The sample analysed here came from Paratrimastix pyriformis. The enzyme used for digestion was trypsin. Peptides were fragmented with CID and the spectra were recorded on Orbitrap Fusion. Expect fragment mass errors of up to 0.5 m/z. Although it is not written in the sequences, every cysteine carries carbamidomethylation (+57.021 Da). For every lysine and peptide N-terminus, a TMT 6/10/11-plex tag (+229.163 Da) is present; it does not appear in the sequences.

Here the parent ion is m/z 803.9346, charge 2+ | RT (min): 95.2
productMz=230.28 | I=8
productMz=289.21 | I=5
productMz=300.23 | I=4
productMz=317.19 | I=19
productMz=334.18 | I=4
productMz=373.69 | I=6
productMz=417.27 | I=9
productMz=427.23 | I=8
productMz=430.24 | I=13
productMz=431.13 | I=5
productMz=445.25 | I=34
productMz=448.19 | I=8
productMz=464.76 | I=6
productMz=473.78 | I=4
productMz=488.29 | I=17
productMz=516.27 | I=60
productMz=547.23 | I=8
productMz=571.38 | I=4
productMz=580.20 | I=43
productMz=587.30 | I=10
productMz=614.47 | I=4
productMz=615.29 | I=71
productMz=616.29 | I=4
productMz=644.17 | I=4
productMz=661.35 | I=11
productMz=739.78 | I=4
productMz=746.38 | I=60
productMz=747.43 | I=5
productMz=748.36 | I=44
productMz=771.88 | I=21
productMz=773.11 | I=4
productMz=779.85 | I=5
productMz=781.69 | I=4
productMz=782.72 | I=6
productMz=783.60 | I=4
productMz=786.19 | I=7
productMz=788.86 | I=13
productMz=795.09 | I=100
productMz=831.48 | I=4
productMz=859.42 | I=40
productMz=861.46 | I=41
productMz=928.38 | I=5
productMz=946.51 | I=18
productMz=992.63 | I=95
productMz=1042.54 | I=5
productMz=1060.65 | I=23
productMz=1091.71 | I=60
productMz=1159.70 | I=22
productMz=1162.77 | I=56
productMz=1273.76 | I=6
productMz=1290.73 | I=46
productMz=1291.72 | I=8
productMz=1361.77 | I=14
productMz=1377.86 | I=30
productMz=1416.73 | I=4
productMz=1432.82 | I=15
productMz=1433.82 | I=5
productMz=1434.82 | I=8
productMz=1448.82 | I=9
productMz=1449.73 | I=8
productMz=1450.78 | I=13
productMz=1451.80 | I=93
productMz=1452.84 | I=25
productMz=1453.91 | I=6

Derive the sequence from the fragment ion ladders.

The precursor has m/z 803.9346 and charge 2+, which gives a neutral mass of 1605.855 Da.

y series, read from the C-terminus, beginning at water plus a proton (19.018):
y? 448.19: +429.17 = a stretch of undetermined residues
y? 547.23: +99.04 = V
y? 661.35: +114.12 = N
y? 748.36: +87.01 = S
y? 861.46: +113.10 = L/I
y? 992.63: +131.17 = M
y? 1091.71: +99.08 = V
y? 1162.77: +71.06 = A
y? 1290.73: +127.96 = Q
Step from the final y ion to the whole peptide (MH+): 316.13 = S with the terminal +229.16

Beginning at a proton (1.007), read the b ions from the N-terminus:
b2 445.25: +444.24 = a gap, perhaps N + T, or Q + S, after taking off the terminal +229.16
b3 516.27: +71.02 = A
b4 615.29: +99.02 = V
b5 746.38: +131.09 = M
b6 859.42: +113.04 = L/I
b7 946.51: +87.09 = S
b8 1060.65: +114.14 = N
b9 1159.70: +99.05 = V
b11 1361.77: +202.07 = a gap, perhaps A + M, or D + S, or T + T
b12 1432.82: +71.05 = A
Subtract the last b ion from the whole peptide (MH+, less water): 156.03 = R

Combined: SQAVMLSNV(202.07 Da)AR. These steps give only the mass of each gap. Any L could be I.

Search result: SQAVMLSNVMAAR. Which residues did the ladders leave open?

202.07 Da is MA, whose residues add up to 202.078.
Peptide mass: 1605.853 Da (calculated).

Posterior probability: 0.99
Fragment matches:
a1	289.21
y3-NH3	300.23
y3 or b1	317.19
a2	417.27
b2-H2O	427.23
y4-H2O	430.24
b2	445.25
y4	448.19
a3	488.29
b3	516.27
y5	547.23
a4	587.30
b4	615.29
b4 13C	616.29
y6-NH3	644.17
y6	661.35
b5	746.38
b5 13C	747.43
y7	748.36
prec-H2O²⁺	795.09
a6	831.48
b6	859.42
y8	861.46
b7-H2O	928.38
b7	946.51
y9	992.63
b8-H2O	1042.54
b8	1060.65
y10	1091.71
b9	1159.70
y11	1162.77
y12	1290.73
y12 13C	1291.72
b11	1361.77
b12	1432.82
b12 13C	1433.82